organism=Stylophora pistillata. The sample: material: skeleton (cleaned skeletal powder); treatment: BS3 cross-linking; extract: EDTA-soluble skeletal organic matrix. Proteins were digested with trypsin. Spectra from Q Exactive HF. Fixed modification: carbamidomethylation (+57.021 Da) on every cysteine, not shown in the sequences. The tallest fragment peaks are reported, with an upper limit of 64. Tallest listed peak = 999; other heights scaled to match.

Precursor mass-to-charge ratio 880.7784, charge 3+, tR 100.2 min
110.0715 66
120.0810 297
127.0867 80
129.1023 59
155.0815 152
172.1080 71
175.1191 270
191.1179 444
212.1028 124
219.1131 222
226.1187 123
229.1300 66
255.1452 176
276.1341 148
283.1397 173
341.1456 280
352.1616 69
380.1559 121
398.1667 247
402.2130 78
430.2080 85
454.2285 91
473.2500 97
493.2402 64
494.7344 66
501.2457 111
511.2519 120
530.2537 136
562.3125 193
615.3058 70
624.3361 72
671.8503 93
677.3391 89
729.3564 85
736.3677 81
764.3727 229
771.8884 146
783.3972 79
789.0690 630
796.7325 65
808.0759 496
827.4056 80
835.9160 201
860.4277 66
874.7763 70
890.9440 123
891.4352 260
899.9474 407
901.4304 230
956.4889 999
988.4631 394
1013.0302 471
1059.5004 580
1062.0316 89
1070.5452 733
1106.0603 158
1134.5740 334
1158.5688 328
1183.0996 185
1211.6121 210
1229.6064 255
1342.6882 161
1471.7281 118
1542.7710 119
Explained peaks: 175.1191 = y1, 562.3125 = y4, 677.3391 = y5, 764.3727 = y6, 901.4304 = y7, 988.4631 = y8, 494.7344 = y8(2+), 1059.5004 = y9, 530.2537 = y9(2+), 1158.5688 = y10, 1229.6064 = y11, 615.3058 = y11(2+), 1342.6882 = y12, 671.8503 = y12(2+), 1471.7281 = y13, 736.3677 = y13(2+), 1542.7710 = y14, 771.8884 = y14(2+), 835.9160 = y15(2+), 899.9474 = y16(2+), 956.4889 = y17(2+), 1013.0302 = y18(2+), 1070.5452 = y19(2+), 1106.0603 = y20(2+), 1134.5740 = y21(2+), 1183.0996 = y22(2+), 789.0690 = y22(3+), 1211.6121 = y23(2+), 808.0759 = y23(3+), 219.1131 = b2, 276.1341 = b3, 430.2080 = b5, 501.2457 = b6, 729.3564 = b8, 827.4056 = y15-NH3(2+), 890.9440 = y16-H2O(2+), 891.4352 = y16-NH3(2+), 1062.0316 = y19-NH3(2+), 191.1179 = a2, 402.2130 = a5, 473.2500 = a6, 874.7763 = p-H2O(3+), 127.0867 = GP-CO internal, 155.0815 = GP internal, 212.1028 = GPG internal, 226.1187 = PGA internal, 283.1397 = GPGA internal, 341.1456 = PGAD internal, 454.2285 = PGADI internal, 110.0715 = imm H, 120.0810 = imm F
Suggested sequence: AFGPGADILQQAELAVASHSDCVKR
Confidence: firm
Other candidates: -
Modifications: only the fixed ones
Elemental formula: C113H182N34O37S
Calculated monoisotopic mass: 2639.3126 Da
Mass error: +0.3 ppm
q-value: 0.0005
From protein: Transmembrane protease serine 9 (TMPRSS9, A0A2B4SA38)